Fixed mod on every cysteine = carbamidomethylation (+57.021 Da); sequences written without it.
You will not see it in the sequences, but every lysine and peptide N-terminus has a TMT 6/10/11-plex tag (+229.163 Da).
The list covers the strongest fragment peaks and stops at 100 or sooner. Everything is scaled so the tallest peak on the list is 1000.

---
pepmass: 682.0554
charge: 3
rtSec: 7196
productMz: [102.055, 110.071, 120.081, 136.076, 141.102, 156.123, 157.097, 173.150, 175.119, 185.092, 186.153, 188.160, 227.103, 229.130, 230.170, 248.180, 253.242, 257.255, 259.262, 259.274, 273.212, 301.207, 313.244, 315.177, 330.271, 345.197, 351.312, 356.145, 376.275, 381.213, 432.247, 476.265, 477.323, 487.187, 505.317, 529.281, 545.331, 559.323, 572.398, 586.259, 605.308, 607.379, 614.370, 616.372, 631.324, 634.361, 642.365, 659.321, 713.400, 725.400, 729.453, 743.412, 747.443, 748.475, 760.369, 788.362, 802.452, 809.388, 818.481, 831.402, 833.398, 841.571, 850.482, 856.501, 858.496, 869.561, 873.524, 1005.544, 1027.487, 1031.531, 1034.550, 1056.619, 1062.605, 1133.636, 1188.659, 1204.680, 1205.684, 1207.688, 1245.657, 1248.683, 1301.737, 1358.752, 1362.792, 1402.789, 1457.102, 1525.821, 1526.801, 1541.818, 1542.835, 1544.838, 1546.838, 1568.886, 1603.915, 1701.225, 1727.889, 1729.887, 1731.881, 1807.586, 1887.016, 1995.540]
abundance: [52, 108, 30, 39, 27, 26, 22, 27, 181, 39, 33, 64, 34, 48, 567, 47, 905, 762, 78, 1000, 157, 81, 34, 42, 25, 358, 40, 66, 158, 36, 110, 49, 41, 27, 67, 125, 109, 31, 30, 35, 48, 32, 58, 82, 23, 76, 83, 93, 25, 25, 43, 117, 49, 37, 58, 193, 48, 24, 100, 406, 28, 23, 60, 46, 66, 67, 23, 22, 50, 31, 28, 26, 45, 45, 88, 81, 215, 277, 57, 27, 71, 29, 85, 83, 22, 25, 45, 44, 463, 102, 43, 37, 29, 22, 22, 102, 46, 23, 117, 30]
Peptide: DPSITIKPEEMVAR (99%)
Mods: only the fixed ones
Elemental formula: C84[13C]8H156N20[15N]2O27S
Theoretical neutral mass: 2043.1440 Da
Mass error: +0.2 ppm
Matched intensity: 25%
Bond coverage: 9 of 13
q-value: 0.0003
From protein: Uncharacterized protein (MGAL_10B002767, A0A8B6EA18)
Peak assignments:
102.06,immonium E
175.12,y1
229.13,y2-NH3
230.17,cleaved tag
345.20,b1
476.27,y4
529.28,b3
605.31,y5
607.38,b7++
614.37,a4
642.37,b4
725.40,b5-H2O
743.41,b5
831.40,y7
856.50,b6
1188.66,y8
1301.74,y9
1402.79,y10
1568.89,b10

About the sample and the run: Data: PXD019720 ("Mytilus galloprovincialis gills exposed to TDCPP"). Origin (species): Mytilus galloprovincialis. Recorded for this sample: run type: fraction series; material: gills; mixed conditions: control, solvent control (acetone) and TDCPP 10 µg/L at 7 and 28 days; extract: high pH reversed-phase peptide fraction; fraction: fraction 4. The digest was prepared with trypsin. The mass spectrometer used for acquisition was LTQ Orbitrap Elite.